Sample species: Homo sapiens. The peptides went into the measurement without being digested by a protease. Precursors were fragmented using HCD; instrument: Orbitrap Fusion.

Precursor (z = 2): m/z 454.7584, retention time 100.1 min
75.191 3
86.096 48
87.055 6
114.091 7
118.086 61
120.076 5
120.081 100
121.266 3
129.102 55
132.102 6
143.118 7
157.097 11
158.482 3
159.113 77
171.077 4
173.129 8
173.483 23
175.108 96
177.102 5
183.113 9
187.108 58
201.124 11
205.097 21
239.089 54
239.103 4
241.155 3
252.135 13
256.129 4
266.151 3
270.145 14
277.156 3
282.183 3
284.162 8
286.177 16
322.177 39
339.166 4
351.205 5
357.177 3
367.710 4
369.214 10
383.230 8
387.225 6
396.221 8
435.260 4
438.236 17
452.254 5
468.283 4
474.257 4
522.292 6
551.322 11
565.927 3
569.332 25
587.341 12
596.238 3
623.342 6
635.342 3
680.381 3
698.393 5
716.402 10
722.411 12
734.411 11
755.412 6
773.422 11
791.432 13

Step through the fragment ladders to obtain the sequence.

The 2+ precursor ion, m/z 454.7584, has neutral mass 907.502 Da.

The y series goes from the C-terminus, and its starting value is water plus a proton (19.018):
y1 118.086: +99.068 = V
y2 175.108: +57.022 = G
y3 322.177: +147.069 = F
y4 435.260: +113.083 = L/I
y5 522.292: +87.032 = S
y6 623.342: +101.050 = T
y7 722.411: +99.069 = V
From the final y ion to the full peptide (MH+): 186.10 = a gap, perhaps W, or S + V

Take a proton (1.007) as the start and read the b series from the N-terminus:
b2 187.108: +186.101 = a gap, perhaps S + V
b3 286.177: +99.069 = V
b4 387.225: +101.048 = T
b5 474.257: +87.032 = S
b6 587.341: +113.084 = L/I
b7 734.411: +147.070 = F
b8 791.432: +57.021 = G
Spacing between the final b ion and MH+ minus water: 99.07 = V

Putting the steps together: [gap 186.101]VTSLFGV. This is not a full sequence. L = Leu or Ile.

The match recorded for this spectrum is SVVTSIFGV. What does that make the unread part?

186.101 Da is SV, whose residues add up to 186.100.
Total: 907.501 Da calculated, 907.502 Da from the precursor.

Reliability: 99%
Ion assignments: 86.096: Imm-L/I, 118.086: y1, 120.081: Imm-F, 157.097: y2-H2O, 159.113: a2, 173.129: internal-VT-CO, 175.108: y2, 177.102: internal-FG-CO, 183.113: internal-VT-H2O, 187.108: b2, 201.124: internal-VT, 205.097: internal-FG, 286.177: b3, 322.177: y3, 369.214: b4-H2O, 387.225: b4, 435.260: y4, 474.257: b5, 522.292: y5, 569.332: b6-H2O, 587.341: b6, 623.342: y6, 716.402: b7-H2O, 722.411: y7, 734.411: b7, 773.422: b8-H2O, 791.432: b8